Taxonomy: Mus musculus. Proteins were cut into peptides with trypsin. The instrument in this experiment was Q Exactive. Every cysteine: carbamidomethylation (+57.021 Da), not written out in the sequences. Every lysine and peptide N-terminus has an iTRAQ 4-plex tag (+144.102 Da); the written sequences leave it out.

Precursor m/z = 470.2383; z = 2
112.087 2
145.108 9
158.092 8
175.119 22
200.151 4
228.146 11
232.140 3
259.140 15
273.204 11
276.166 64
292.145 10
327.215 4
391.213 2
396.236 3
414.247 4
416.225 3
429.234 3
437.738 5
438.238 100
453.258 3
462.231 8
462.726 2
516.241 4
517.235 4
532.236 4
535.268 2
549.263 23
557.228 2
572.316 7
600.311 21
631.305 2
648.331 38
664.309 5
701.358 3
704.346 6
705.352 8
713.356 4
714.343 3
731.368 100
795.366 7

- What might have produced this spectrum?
  M(ox)VSGETR
Posterior probability: 99%

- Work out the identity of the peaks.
  438.238 = precursor-CH4SO²⁺; 276.166 = y(2); 648.331 = y(6); 549.263 = y(5); 175.119 = y(1); 600.311 = b(5)-CH4SO; 259.140 = y(2)-NH3; 292.145 = b(1); 145.108 = tag ion; 158.092 = y(1)-NH3; 462.231 = y(4); 664.309 = b(5); 327.215 = b(2)-CH4SO; 414.247 = b(3)-CH4SO; 532.236 = y(5)-NH3; 701.358 = b(6)-CH4SO; 112.087 = immonium R-NH3; 631.305 = y(6)-NH3; 391.213 = b(2); 535.268 = b(4)

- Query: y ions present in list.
  y1, y2, y4, y5 and y6.

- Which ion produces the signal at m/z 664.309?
  m/z 664.309 is due to b(5), that is, the first 5 residues (MVSGE), charge 1+.

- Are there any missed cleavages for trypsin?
  There are none.